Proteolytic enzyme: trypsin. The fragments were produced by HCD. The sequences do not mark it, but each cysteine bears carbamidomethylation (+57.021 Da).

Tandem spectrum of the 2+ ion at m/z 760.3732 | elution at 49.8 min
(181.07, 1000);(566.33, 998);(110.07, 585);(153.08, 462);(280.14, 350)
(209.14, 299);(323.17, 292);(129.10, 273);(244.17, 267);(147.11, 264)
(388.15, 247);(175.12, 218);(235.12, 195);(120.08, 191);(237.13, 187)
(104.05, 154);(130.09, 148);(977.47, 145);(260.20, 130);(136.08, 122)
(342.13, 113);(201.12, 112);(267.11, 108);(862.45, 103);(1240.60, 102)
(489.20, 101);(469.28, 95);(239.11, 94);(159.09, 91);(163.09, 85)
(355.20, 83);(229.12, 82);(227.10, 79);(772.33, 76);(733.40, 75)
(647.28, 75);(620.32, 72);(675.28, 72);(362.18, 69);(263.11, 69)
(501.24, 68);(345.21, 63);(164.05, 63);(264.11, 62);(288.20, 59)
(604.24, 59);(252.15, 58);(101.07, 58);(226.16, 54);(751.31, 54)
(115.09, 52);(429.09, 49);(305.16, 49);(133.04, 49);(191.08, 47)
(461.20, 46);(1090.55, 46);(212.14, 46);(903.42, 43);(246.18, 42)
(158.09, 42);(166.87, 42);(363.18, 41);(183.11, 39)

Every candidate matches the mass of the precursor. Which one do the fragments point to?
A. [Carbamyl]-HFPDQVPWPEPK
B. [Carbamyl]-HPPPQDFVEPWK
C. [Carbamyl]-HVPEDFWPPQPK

The answer is [Carbamyl]-HVPEDFWPPQPK, option C. Matches (b and y ions) = 3 for A, 2 for B and 7 for C.

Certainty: almost certain, 99%
Annotation:
101.07: Q immonium
110.07: H immonium
120.08: F immonium
129.10: y1-18
130.09: y1-17
147.11: y1
153.08: a1
159.09: W immonium
181.07: b1
226.16: y2-18
227.10: PE internal
244.17: y2
252.15: a2
280.14: b2
323.17: PPQ internal
342.13: PED internal
355.20: y3-17
469.28: y4
489.20: PEDF internal
566.33: y5
675.28: PEDFW internal
772.33: PEDFWP internal
1240.60: y10